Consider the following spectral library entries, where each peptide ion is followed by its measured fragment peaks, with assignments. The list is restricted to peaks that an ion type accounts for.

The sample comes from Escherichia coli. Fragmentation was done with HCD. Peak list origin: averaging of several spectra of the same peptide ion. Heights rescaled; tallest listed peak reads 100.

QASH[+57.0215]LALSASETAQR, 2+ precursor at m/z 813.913
- 101.071, 11 "a1"
- 102.055, 6 "E immonium"
- 110.071, 27 "H immonium"
- 112.087, 7 "R-NH3 immonium"
- 175.119, 58 "y1"
- 182.092, 7 "b2-H2O"
- 200.102, 7 "b2"
- 269.125, 8 "b3-H2O"
- 282.120, 11 "internal-SH[+57.0215]"
- 286.150, 9 "y2-NH3"
- 395.203, 6 "internal-SH[+57.0215]L"
- 463.203, 11 "b4-H2O"
- 464.187, 69 "b4-NH3"
- 475.262, 20 "y4"
- 566.303, 7 "a5"
- 577.272, 27 "b5-NH3"
- 594.296, 7 "b5"
- 647.323, 10 "b6-H2O"
- 648.310, 31 "b6-NH3"
- 670.850, 10 "y12^2"
- 691.335, 8 "y6"
- 714.365, 8 "y13^2"
- 749.883, 10 "y14^2"
- 760.408, 21 "b7-H2O"
- 761.392, 20 "b7-NH3"
- 762.372, 20 "y7"
- 804.907, 64 "precursor-H2O^2"
- 805.403, 100 "precursor-NH3^2"
- 831.394, 8 "y8-H2O"
- 848.430, 8 "b8-NH3"
- 849.404, 44 "y8"
- 962.493, 40 "y9"
- 1033.530, 55 "y10"
- 1146.611, 12 "y11"
Match probability: 99%